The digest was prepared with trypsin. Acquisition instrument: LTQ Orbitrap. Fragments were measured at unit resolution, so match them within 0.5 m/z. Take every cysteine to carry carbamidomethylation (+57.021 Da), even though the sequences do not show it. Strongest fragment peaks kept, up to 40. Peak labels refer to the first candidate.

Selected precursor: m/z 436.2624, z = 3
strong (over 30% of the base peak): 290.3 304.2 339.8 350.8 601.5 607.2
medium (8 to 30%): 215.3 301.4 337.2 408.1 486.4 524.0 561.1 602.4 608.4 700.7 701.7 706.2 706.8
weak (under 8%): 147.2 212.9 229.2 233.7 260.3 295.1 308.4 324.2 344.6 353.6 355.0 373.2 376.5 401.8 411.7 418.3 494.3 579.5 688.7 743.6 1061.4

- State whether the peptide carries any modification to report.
  No, none to report.

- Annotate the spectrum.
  {"y1": 147.2, "y2": 260.3, "y3": 373.2, "y4": 486.4, "y5": 601.5, "y5(2+)": 301.4, "y6": 700.7, "y6(2+)": 350.8, "y10(2+)": 561.1, "b3": 324.2, "b5": 494.3, "b6": 607.2, "b6(2+)": 304.2, "b7(2+)": 353.6, "y5 iso1": 602.4, "b6 iso1": 608.4, "y6 iso1": 701.7}

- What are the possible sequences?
  GEHLGIVDLLLK
How sure: 0.99
Lower-ranked matches: none found

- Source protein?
  Uncharacterized protein (OSJNBa0067N01.19, Q947X8), residues 157 to 168; number of other genes with the same peptide: 4.

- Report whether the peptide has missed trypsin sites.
  No.

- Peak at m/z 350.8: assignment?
  The ion observed at m/z 350.8 is y6(2+). It represents the last 6 residues (VDLLLK), charge 2+.